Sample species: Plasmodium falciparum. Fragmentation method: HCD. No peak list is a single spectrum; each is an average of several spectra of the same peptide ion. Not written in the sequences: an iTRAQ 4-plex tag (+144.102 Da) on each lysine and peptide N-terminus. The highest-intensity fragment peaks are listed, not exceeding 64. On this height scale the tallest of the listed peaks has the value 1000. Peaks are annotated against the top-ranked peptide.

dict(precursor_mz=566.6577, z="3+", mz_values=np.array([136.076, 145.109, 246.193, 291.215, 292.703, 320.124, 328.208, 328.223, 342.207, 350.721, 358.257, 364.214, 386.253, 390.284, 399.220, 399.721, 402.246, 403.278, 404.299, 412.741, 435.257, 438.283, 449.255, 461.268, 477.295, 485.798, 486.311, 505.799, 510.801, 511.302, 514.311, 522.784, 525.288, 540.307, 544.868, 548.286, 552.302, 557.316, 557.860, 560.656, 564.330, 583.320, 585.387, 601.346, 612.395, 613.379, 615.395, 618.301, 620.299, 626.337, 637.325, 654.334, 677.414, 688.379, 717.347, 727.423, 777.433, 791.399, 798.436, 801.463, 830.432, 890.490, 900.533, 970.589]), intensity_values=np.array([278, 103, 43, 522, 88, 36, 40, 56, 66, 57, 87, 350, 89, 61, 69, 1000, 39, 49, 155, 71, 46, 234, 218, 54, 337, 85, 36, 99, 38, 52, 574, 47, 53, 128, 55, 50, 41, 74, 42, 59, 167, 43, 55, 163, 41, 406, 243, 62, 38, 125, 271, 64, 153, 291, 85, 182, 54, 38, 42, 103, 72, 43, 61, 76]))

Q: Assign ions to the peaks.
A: y1 +K 291.215, y2 +F 438.283, y3 +Y 601.346, y4 +S 688.379, y5 +L 801.463, y6 +V 900.533, b3 2+ +EKH 342.207, b4 +D 798.436, b4 2+ 399.721, b5 2+ +V 449.255, b6 2+ +L 505.799, b7-H2O 2+ 540.307, p-H2O 3+ 560.656, int. KHD 525.288, immonium Y 136.076, whole tag 145.109

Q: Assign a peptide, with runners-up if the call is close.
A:
  EKHDVLSYFK	0.99

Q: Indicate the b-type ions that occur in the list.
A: b3, b4, b5 and b6.

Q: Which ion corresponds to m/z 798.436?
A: m/z: 798.436 | Ion: b4 | Description: the first 4 residues (EKHD), charge 1+

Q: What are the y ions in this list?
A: y1, y2, y3, y4, y5 and y6.